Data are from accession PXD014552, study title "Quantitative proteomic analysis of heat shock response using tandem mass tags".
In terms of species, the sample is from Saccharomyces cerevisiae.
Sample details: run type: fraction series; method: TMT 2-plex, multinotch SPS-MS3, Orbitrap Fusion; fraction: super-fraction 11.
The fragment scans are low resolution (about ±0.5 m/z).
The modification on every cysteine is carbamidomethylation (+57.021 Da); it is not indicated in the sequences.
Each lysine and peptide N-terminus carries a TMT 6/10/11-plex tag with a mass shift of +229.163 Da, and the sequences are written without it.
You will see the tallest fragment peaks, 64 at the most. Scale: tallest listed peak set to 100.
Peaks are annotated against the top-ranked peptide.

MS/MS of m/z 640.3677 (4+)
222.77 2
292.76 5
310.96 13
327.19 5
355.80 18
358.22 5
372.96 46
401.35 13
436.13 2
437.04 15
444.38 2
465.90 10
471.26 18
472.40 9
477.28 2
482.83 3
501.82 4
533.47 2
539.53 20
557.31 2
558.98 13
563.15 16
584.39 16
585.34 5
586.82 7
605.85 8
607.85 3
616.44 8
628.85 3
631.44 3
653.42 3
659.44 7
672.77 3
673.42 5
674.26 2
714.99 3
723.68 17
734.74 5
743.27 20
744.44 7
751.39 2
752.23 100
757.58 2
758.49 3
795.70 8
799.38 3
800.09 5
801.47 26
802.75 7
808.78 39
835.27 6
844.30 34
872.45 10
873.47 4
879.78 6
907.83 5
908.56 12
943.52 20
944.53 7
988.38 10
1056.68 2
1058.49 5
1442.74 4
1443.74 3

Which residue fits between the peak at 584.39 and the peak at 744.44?
The residue mass of cysteine (C) with carbamidomethylation is 160.03, which matches the gap of 160.05.

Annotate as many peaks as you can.
444.38 (y3+ +RLR); 222.77 (y3++); 465.90 (y5++ +KE); 558.98 (y7++ +AD); 616.44 (y8++ +D); 723.68 (y10++ +TI); 752.23 (y11++ +G); 808.78 (y12++ +I); 539.53 (y12+++); 844.30 (y13++ +A); 563.15 (y13+++); 879.78 (y14++ +A); 605.85 (y15+++ +G); 988.38 (y16++ +C); 358.22 (b1+ +Q); 471.26 (b2+ +L); 584.39 (b3+ +L); 744.44 (b4+ +C); 372.96 (b4++); 801.47 (b5+ +G); 401.35 (b5++); 872.45 (b6+ +A); 437.04 (b6++); 943.52 (b7+ +A); 1056.68 (b8+ +I); 607.85 (b10++ +GT); 1442.74 (b12+ +ID); 757.58 (b13++ +A); 585.34 (b3+ iso1); 873.47 (b6+ iso1); 944.53 (b7+ iso1); 1443.74 (b12+ iso1)

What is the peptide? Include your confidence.
QLLCGAAIGTIDADKERLR
ID confidence: 0.99

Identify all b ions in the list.
b1, b2, b3, b4, b5, b6, b7, b8, b10, b12 and b13.

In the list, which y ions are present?
y3, y5, y7, y8, y10, y11, y12, y13, y14, y15 and y16.

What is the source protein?
Inosine-5'-monophosphate dehydrogenase 3 (IMD3, P50095), residues 247 to 265.